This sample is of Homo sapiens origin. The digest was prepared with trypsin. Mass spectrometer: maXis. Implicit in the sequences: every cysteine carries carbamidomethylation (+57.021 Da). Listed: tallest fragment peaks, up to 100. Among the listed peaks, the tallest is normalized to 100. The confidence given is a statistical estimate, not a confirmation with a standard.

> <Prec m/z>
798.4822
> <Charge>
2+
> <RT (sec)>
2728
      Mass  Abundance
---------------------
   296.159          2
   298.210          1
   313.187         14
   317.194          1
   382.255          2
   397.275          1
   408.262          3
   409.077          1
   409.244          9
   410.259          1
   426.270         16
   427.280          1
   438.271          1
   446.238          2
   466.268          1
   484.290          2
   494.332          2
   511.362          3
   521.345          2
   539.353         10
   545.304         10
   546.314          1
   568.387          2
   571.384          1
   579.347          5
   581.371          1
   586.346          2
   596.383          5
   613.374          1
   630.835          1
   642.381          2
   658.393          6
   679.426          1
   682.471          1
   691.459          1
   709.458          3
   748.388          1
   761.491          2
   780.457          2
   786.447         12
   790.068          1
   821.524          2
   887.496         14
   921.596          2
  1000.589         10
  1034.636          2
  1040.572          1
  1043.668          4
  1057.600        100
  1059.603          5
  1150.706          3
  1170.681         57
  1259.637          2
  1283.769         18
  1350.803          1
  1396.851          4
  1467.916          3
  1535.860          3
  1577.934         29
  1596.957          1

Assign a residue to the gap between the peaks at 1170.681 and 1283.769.
The gap amounts to 113.088; the matching residue is leucine or isoleucine (L/I) at residue mass 113.084.

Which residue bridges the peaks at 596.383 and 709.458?
A gap of 113.075 fits leucine or isoleucine (L/I), residue mass 113.084.

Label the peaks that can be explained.
b3-NH3 = 296.16, internal ALL = 298.21, b3 = 313.19, y3 = 317.19, b4-H2O = 408.26, b4-NH3 = 409.24, b4 = 426.27, y4 = 446.24, a5 = 511.36, b5-H2O = 521.35, b5 = 539.35, y5 = 545.30, b6-NH3 = 579.35, b6 = 596.38, y12 2+ = 642.38, y6 = 658.39, b7-H2O = 691.46, b7 = 709.46, y7 = 786.45, y8 = 887.50, y9 = 1000.59, b10-NH3 = 1034.64, y10-NH3 = 1040.57, y10 = 1057.60, b11 = 1150.71, y11 = 1170.68, y12 = 1283.77, b13 = 1350.80, y13 = 1396.85

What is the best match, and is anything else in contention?
QALLLGLTQLVEAAR - 0.90